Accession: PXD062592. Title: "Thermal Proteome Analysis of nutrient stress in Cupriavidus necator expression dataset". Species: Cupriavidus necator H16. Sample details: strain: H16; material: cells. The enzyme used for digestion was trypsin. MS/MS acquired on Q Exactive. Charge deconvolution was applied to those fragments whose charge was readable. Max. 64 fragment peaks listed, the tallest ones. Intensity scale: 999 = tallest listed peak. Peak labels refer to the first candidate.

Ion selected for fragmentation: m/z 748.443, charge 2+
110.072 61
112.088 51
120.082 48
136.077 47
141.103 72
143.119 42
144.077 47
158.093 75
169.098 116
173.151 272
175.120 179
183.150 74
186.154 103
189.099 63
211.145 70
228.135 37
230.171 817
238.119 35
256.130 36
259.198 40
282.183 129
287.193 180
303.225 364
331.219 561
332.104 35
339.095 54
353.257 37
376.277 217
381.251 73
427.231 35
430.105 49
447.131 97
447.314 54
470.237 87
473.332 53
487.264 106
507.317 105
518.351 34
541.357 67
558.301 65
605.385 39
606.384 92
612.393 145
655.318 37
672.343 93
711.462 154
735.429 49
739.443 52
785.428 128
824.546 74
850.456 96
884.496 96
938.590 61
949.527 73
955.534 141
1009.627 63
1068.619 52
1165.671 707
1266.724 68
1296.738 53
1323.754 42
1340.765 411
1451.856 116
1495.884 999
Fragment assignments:
- y1 +R, 175.12
- y5, 487.26
- y6 +A, 558.30
- y7 +N, 672.34
- y8 +I, 785.43
- y9 +V, 884.50
- y10 +A, 955.53
- y11 +L, 1068.62
- y12 +P, 1165.67
- b1 +[+229.1629]-T, 331.22
- b3 +PL, 541.36
- b4 +A, 612.39
- b5 +V, 711.46
- b6 +I, 824.55
- b7 +N, 938.59
- b8 +A, 1009.63
- y1-17, 158.09
- y5-17, 470.24
- y7-17, 655.32
- a1, 303.23
- p-18(2+), 739.44
- p, 1495.88
- int. PAS-18, 238.12
- int. PAS, 256.13
- int. PLA, 282.18
- int. PLAV, 381.25
- immonium R-17, 112.09
- intact tag, 230.17
Sequence: [+229.1629]-TPLAVINAPASGR [99%]
Formula: C63[13C]4H115N18[15N]O19; Theoretical neutral mass: 1494.8721 Da; Matched intensity: 64%; Cleavages seen: 9 of 12; Source protein: Phosphoribosylformylglycinamidine synthase (purL, Q0KBH8); Residues: 728-740; Protein's organism: Cupriavidus necator; Neutral mass: 1494.871 Da; Order not shown by the fragments: P9-G12